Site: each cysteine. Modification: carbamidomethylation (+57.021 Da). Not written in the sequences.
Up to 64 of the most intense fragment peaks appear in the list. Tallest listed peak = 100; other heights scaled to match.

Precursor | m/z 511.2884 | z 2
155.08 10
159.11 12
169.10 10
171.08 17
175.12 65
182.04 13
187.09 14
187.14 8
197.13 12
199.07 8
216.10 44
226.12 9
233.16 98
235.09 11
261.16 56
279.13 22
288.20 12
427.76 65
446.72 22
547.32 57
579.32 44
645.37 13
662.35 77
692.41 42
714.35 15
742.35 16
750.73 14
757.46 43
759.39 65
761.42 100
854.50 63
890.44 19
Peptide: FLVDSATIR
Confidence: 99%
Calculated monoisotopic mass: 1020.5604 Da | Mass error: +1.8 ppm | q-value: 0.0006 | From protein: DUF4823 domain-containing protein (PA2955, Q9HZP3) | Protein positions: 163-171 | Taxon: Pseudomonas aeruginosa | Residues the ladder does not order: F1-L2, S5-T7
Interpreted peaks: 175.12 = y1; 233.16 = a2; 261.16 = b2; 288.20 = y2; 547.32 = y5; 662.35 = y6; 761.42 = y7

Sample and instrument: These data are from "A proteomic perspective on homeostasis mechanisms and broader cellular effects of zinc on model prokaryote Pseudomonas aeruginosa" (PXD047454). The sample derives from Pseudomonas aeruginosa PAO1. Proteins were digested with trypsin. The mass spectrometer used for acquisition was Q Exactive.